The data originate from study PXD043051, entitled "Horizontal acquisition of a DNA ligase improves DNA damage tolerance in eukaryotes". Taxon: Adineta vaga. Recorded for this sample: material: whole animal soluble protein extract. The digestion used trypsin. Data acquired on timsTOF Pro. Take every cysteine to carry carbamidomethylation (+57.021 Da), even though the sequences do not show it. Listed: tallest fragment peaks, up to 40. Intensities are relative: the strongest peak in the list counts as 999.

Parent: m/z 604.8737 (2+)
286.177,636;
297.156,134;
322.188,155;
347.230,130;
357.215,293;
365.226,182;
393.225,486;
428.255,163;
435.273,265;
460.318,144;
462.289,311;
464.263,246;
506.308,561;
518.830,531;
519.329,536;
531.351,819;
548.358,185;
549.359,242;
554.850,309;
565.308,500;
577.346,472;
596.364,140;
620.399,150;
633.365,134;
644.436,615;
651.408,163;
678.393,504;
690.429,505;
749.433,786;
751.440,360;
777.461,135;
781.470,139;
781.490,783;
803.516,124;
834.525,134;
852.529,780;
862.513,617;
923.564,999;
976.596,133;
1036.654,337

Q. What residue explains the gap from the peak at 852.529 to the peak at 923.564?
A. They sit 71.035 apart, and that matches alanine (A) (residue mass 71.037).

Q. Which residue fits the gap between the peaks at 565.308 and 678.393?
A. Taking the difference yields 113.085, in agreement with leucine or isoleucine (L/I), residue mass 113.084.

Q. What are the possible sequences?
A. TALAAHIALLSK
Estimated probability: 0.99

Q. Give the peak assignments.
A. 923.564 -> y9 | 531.351 -> y5 | 749.433 -> b8 | 781.490 -> y7 | 852.529 -> y8 | 286.177 -> b3 | 862.513 -> b9 | 644.436 -> y6 | 519.329 -> y10(2+) isotope | 518.830 -> y10(2+) | 678.393 -> b7 | 565.308 -> b6 | 393.225 -> internal LAAH | 1036.654 -> y10 | 462.289 -> y9(2+) | 357.215 -> b4 | 435.273 -> internal HIAL | 428.255 -> b5 | 322.188 -> internal AHI | 460.318 -> y4 | 596.364 -> parent-NH3(2+) | 834.525 -> y8-H2O | 347.230 -> y3